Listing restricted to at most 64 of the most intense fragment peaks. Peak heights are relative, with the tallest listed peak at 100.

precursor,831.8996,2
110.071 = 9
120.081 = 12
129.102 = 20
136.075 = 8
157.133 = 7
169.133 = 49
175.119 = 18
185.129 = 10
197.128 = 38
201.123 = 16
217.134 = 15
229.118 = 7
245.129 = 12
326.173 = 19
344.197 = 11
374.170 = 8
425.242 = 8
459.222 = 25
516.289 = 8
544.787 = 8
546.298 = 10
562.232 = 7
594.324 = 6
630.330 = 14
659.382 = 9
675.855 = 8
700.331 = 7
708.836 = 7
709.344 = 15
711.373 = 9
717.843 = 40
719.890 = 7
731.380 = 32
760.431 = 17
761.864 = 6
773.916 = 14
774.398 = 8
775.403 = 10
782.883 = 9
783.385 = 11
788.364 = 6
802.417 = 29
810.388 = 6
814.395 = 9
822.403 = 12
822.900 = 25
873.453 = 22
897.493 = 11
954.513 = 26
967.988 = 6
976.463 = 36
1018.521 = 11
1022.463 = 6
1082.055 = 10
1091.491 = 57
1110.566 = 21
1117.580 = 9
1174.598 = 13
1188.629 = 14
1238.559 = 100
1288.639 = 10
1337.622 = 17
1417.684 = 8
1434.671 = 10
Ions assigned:
mz,ion
120.081,imm F
169.133,internal PV-CO
175.119,y1
197.128,internal PV
201.123,a2
229.118,b2
326.173,b3
344.197,internal PVF
425.242,b4
459.222,internal PVFD
516.289,y5
562.232,internal PVFDC
630.330,y6
708.836,y14-H2O^2
717.843,y14^2
731.380,y7
802.417,y8
822.900,precursor-H2O^2
873.453,y9
976.463,y10
1091.491,y11
1238.559,y12
1337.622,y13
1434.671,y14
Best hit: DLPVFDCAATNGNGIR 0.99
Modifications: none; Precursor mass error: +0.9 ppm; Intensity explained: 59%; Cleavages seen: 11 of 15; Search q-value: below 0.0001; Precursor neutral mass: 1661.785 Da; Order not shown by the fragments: D1-L2, G12-I15
Likely co-fragmented peptide: IEDPNDANHLTFVAEPFENGYGHTLGNSLR/4 at m/z 832.64, with y5 546.298, y6 659.382, y7 760.431, y8 897.493, y9 954.513, y10 1117.580, y11 1174.598, y12 1288.639, y13 1417.684

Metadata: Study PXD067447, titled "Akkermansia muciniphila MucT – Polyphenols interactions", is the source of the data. In terms of species, the sample is from Akkermansia muciniphila ATCC BAA-835. Sample details: strain: MucT (ATCC BAA-835); material: cells; medium: basal medium; treatment: vehicle control; time: 12 h. The proteins underwent trypsin digestion. The mass spectrometer used was Orbitrap Exploris 480, with HCD as the fragmentation method.